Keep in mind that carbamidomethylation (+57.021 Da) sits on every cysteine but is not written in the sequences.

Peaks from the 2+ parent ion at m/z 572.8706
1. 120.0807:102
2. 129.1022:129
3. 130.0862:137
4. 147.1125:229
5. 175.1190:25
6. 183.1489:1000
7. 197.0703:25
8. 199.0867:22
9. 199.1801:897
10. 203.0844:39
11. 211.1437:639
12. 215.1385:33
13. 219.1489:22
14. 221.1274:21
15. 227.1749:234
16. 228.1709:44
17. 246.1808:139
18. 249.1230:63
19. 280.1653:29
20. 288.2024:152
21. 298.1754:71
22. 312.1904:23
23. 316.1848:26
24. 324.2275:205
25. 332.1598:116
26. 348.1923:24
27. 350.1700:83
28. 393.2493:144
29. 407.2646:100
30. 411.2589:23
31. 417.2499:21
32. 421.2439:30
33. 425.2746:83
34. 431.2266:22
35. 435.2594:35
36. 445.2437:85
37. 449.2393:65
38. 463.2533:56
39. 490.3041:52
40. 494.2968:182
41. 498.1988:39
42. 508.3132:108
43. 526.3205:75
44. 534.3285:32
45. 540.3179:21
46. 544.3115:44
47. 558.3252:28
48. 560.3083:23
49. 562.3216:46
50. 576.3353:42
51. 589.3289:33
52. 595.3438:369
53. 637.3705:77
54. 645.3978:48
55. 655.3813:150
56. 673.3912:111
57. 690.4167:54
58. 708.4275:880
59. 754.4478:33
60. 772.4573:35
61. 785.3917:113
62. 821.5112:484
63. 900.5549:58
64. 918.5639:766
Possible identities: {"ILPLLTTFVK": "99%"}
Formula: C57H97N11O13
Calculated mass: 1143.7267 Da
Intensity explained: 83%
Bonds covered: 8 of 9
Measured neutral mass: 1143.727 Da
Residues whose order the peaks leave open: none
Explained peaks:
  120.0807 imm F
  129.1022 y(1)-H2O
  130.0862 y(1)-NH3
  147.1125 y(1)
  183.1489 internal LP-CO
  199.1801 a(2)
  211.1437 internal LP
  215.1385 internal LT
  221.1274 internal TF-CO
  227.1749 b(2)
  228.1709 y(2)-H2O
  246.1808 y(2)
  249.1230 internal TF
  298.1754 y(5) 2+
  316.1848 internal LTT
  324.2275 b(3)
  332.1598 internal TTF-H2O
  348.1923 internal TFV
  350.1700 internal TTF
  393.2493 y(3)
  411.2589 y(7) 2+
  425.2746 internal PLLT
  449.2393 internal TTFV
  463.2533 internal LTTF
  494.2968 y(4)
  526.3205 internal PLLTT
  595.3438 y(5)
  673.3912 internal PLLTTF
  690.4167 y(6)-H2O
  708.4275 y(6)
  821.5112 y(7)
  900.5549 y(8)-H2O
  918.5639 y(8)

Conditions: The study covers Spodoptera frugiperda and Trichoplusia ni. Recorded for this sample: strain: Sf21; material: cells; extract: tryptic peptides, high pH reversed-phase prefractionated; method: MaxQuant Andromeda peak list, HCD FTMS. Proteins were digested with trypsin. Note that fragments of known charge are reported as if singly charged.